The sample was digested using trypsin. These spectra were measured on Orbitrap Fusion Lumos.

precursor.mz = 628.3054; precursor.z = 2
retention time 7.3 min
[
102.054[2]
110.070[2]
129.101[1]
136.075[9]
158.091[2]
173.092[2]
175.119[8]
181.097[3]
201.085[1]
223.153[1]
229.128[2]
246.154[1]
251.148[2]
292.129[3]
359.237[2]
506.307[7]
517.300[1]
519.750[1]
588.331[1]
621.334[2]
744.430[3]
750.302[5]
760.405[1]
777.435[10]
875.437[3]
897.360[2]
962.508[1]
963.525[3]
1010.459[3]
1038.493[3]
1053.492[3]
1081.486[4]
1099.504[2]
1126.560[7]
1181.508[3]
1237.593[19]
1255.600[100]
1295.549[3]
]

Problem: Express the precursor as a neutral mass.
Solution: From (m/z − 1.00728) × 2 we get 1254.596 Da.

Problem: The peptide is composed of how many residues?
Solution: The peptide is 10 residues long.

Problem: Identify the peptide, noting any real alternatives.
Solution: EAYDRDFLAR
Est. probability: 99%

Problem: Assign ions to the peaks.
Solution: 102.054 a1, 136.075 imm Y, 158.091 y1-NH3, 173.092 a2, 175.119 y1, 201.085 b2, 229.128 y2-NH3, 246.154 y2, 359.237 y3, 506.307 y4, 519.750 y8-NH3++, 621.334 y5, 750.302 b6, 760.405 y6-NH3, 777.435 y6, 875.437 y7-NH3, 897.360 b7, 1010.459 b8, 1038.493 y8-NH3, 1053.492 a9, 1081.486 b9, 1126.560 y9, 1255.600 prec

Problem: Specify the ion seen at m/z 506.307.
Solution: You are looking at y4 at m/z 506.307, which corresponds to the last 4 residues (FLAR), charge 1+.

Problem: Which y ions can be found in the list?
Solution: y1, y2, y3, y4, y5, y6 and y9.

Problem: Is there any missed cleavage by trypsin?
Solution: The chain stayed uncut after R5, which makes 1.